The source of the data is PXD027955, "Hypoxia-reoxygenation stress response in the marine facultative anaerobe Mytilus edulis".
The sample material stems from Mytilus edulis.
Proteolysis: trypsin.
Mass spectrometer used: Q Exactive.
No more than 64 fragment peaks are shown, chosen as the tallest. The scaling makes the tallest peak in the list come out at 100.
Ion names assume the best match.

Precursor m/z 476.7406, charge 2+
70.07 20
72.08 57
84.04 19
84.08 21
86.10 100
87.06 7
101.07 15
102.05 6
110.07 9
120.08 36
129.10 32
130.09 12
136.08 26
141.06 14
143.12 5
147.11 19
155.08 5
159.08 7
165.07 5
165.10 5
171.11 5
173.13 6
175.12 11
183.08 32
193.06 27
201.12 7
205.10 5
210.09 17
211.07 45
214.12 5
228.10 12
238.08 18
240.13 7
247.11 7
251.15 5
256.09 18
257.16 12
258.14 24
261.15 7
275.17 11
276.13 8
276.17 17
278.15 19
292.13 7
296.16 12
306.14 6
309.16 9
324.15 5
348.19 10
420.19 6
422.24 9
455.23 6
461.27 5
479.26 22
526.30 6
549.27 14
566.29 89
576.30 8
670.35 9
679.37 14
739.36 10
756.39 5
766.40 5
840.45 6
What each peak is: {"72.08": "immonium V", "84.08": "immonium K-NH3", "86.10": "immonium L/I", "87.06": "a2", "129.10": "y1-H2O", "130.09": "y1-NH3", "136.08": "immonium Y", "147.11": "y1", "214.12": "b3", "261.15": "y2", "348.19": "y3", "461.27": "y4", "576.30": "y5", "739.36": "y6"}
ID: GGVYDISNK, 99%
Elemental formula: C41H65N11O15; Monoisotopic mass: 951.4662 Da; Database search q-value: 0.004; Taxon: Mytilus edulis; Precursor neutral mass: 951.467 Da; Order not fixed by the main ion series: G1-V3